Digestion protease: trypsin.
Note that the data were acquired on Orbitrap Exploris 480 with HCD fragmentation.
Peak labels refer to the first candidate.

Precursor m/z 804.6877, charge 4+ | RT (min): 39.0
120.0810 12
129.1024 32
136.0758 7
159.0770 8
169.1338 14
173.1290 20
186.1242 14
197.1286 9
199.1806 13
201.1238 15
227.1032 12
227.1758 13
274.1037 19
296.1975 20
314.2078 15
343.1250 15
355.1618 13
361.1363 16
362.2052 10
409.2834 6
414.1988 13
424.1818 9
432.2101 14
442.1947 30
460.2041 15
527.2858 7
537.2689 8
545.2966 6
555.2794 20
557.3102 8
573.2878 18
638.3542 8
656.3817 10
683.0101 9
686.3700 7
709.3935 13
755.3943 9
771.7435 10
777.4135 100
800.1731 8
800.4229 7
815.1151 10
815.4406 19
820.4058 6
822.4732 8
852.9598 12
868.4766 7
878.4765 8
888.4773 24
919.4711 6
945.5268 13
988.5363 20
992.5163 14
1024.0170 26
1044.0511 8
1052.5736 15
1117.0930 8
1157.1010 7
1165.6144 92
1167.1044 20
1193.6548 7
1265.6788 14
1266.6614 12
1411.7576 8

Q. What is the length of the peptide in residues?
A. 32 residues long.

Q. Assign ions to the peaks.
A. 362.2052 y4 | 638.3542 y6 +YI | 709.3935 y7 +A | 822.4732 y8 +L | 1193.6548 y12 | 1411.7576 y14 +AF | 852.9598 y17(2+) +GHV | 888.4773 y18(2+) +A | 988.5363 y20(2+) +SI | 1052.5736 y21(2+) +Q | 1117.0930 y22(2+) +E | 1165.6144 y23(2+) +P | 777.4135 y23(3+) | 815.1151 y24(3+) +I | 1265.6788 y25(2+) +S | 159.0770 b2 +TG | 274.1037 b3 +D | 361.1363 b4 +S | 460.2041 b5 +V | 573.2878 b6 +L | 686.3700 b7 +I | 129.1024 y1-H2O | 186.1242 y2-H2O | 815.4406 y16-H2O(2+) | 1044.0511 y21-NH3(2+) | 1157.1010 y23-NH3(2+) | 343.1250 b4-H2O | 442.1947 b5-H2O | 555.2794 b6-H2O | 755.3943 b8-H2O | 868.4766 b9-H2O | 432.2101 a5 | 545.2966 a6 | 800.1731 parent-H2O(4+) | 800.4229 parent-NH3(4+) | 173.1290 IS-CO internal | 199.1806 LI-CO internal | 201.1238 IS internal | 227.1032 PE internal | 227.1758 LI internal | 296.1975 LIS-H2O internal | 314.2078 LIS internal | 355.1618 PEQ internal | 120.0810 immonium F | 136.0758 immonium Y

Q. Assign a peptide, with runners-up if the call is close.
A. TGDSVLISIPEQSIAGHVAFGEGKLAYITGGK
Match confidence: 90%
Alternative assignments: none close

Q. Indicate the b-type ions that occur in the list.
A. b2, b3, b4, b5, b6 and b7.

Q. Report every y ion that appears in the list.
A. y4, y6, y7, y8, y12, y14, y17, y18, y20, y21, y22, y23, y24 and y25.

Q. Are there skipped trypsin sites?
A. 1 missed: after K24.

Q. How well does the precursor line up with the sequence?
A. Calculated m/z: 804.6791; error: +10.7 ppm.